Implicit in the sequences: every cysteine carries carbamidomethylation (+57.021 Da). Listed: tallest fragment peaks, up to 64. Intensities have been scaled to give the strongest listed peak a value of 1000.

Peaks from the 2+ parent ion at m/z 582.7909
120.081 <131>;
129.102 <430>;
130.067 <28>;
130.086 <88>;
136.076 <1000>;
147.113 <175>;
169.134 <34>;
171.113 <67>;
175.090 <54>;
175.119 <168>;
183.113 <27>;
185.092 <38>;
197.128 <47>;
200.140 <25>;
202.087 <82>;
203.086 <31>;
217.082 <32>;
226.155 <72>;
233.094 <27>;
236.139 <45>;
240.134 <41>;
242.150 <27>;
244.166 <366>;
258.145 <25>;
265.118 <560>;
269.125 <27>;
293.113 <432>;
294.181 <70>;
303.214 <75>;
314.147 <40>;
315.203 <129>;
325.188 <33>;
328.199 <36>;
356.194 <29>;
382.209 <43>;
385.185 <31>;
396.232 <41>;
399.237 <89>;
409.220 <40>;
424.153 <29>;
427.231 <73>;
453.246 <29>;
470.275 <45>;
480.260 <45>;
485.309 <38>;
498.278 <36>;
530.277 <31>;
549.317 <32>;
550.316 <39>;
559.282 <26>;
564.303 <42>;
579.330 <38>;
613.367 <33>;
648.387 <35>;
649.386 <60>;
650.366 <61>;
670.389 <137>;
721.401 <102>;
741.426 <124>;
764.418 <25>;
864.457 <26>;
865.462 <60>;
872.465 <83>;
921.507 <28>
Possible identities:
  YEMAGGAGLAPK (prob. 0.99)
Calculated monoisotopic mass: 1163.5645 Da; Cleavages seen: 8 of 11; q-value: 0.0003; Measured neutral mass: 1163.567 Da; Order not shown by the fragments: Y1-E2, G6-A7, G8-L9
Assigned peaks:
- 129.102: y1-18
- 130.086: y1-17
- 136.076: immonium Y
- 147.113: y1
- 171.113: GL internal
- 175.090: MA-28 internal
- 203.086: MA internal
- 226.155: y2-18
- 242.150: AGL internal
- 244.166: y2
- 265.118: a2
- 293.113: b2
- 315.203: y3
- 424.153: b3
- 485.309: y5
- 613.367: y7
- 670.389: y8
- 741.426: y9
- 872.465: y10

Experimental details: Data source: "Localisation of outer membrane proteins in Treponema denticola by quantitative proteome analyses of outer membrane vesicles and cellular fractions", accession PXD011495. Sample origin: Treponema denticola ATCC 35405. Experimental condition: strain: ATCC 35405. Digest: trypsin. Precursors were fragmented using HCD; instrument: Q Exactive.